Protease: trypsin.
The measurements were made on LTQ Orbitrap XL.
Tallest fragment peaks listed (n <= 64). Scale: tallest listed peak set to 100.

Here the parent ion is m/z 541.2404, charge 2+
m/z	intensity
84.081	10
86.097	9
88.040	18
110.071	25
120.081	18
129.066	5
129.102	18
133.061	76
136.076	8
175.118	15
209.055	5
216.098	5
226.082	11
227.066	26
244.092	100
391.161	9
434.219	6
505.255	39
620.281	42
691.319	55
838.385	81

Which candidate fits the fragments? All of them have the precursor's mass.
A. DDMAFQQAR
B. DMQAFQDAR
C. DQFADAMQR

The answer is C. Ion matches (b and y): 1 for A, 1 for B and 8 for C.

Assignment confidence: very strong
Ion assignments: 88.040 a1+, 120.081 immonium F, 175.118 y1+, 216.098 a2+, 226.082 b2-H2O+, 227.066 b2-NH3+, 244.092 b2+, 391.161 b3+, 434.219 y3+, 505.255 y4+, 620.281 y5+, 691.319 y6+, 838.385 y7+